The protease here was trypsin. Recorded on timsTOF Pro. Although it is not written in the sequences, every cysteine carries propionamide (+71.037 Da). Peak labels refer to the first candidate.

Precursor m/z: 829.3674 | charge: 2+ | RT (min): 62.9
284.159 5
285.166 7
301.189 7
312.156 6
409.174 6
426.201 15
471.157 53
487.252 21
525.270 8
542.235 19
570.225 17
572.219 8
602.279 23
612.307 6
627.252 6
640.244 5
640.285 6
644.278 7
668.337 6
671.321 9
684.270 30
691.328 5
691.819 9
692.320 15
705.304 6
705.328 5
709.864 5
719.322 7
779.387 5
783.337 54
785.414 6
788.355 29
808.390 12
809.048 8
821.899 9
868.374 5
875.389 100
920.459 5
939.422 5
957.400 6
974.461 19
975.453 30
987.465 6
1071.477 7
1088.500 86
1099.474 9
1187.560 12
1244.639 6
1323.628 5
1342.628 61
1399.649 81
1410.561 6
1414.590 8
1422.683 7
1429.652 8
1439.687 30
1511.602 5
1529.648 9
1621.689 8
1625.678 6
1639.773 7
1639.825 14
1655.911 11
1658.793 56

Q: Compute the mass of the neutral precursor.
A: With 1.00728 as the proton mass, (m/z − 1.00728) × 2 = 1656.720 Da.

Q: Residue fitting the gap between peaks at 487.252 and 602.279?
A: Between the peaks lies a gap of 115.027, matching aspartate (D), for which the residue mass is 115.027.

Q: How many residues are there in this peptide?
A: It contains 15 residues.

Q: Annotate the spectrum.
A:
* 284.159 = y3-NH3
* 301.189 = y3
* 312.156 = int. PDV
* 426.201 = int. PDVN
* 471.157 = b4
* 487.252 = y5
* 525.270 = int. PDVNV
* 570.225 = b5
* 602.279 = y6
* 684.270 = b6
* 691.328 = y13-H2O++
* 691.819 = y13-NH3++
* 692.320 = y13-NH3++ 13C
* 783.337 = b7
* 788.355 = y7
* 875.389 = y8
* 974.461 = y9
* 1071.477 = y10-NH3
* 1088.500 = y10
* 1187.560 = y11
* 1399.649 = y13
* 1511.602 = b14
* 1529.648 = y14-NH3

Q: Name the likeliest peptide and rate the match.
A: [-17.0265]-QM[+15.9949]PDVNVSWDGEGPK
Confidence in the match: high

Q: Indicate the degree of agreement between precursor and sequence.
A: The error is +6.8 ppm, given a calculated m/z of 829.3618.

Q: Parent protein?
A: Pyruvate dehydrogenase protein X component, mitochondrial (PDHX, O00330), residues 342 to 356.

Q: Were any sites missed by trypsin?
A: No missed cleavages.